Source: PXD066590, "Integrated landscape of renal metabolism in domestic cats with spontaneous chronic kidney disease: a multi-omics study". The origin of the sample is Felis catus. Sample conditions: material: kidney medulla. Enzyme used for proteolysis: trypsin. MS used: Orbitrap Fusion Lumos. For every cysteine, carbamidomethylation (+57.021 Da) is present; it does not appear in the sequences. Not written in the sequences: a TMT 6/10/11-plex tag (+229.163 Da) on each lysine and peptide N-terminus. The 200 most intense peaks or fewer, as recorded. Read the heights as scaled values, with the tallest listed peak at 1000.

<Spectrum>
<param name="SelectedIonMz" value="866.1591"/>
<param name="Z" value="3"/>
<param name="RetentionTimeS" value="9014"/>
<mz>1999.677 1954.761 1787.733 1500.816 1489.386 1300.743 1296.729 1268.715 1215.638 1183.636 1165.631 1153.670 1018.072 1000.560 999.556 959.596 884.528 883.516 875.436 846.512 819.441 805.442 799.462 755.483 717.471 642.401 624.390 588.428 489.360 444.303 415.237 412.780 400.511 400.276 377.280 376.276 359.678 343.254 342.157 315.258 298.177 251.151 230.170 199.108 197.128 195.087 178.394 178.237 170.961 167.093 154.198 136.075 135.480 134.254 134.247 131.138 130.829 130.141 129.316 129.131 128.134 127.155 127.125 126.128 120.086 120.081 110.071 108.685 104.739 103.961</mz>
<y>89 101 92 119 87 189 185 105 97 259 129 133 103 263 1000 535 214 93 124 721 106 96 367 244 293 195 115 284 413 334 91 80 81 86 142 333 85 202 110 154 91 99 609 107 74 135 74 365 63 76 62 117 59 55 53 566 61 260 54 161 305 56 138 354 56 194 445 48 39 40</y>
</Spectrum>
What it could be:
1. ITPTIEDPSIFGHIEEVLK - 99%
Modified residues: only the fixed ones
Error: -0.4 ppm
Share of listed intensity explained: 80%
Bonds covered: 16 of 18
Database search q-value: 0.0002
Protein's organism: Felis catus
Observed mass: 2595.455 Da
Order not fixed by the main ion series: P3-T4, P8-S9
Assigned peaks:
110.071	Imm-H
120.081	Imm-F
126.128	reporter
127.125	reporter
128.134	reporter
129.131	reporter
130.141	reporter
131.138	reporter
167.093	internal-GH-CO
195.087	internal-GH
199.108	internal-TP
230.170	tag ion
251.151	internal-HI
298.177	internal-PSI
315.258	a1
342.157	internal-FGH
343.254	b1
376.276	y1
377.280	y1 iso1
444.303	b2
489.360	y2
588.428	y3
624.390	b4-H2O
642.401	b4
717.471	y4
755.483	b5
799.462	y12++
819.441	b13++
846.512	y5
884.528	b6
959.596	y6
999.556	b7
1000.560	b7 iso1
1153.670	y8
1165.631	b9-H2O
1183.636	b9
1296.729	b10
1300.743	y9
1500.816	b12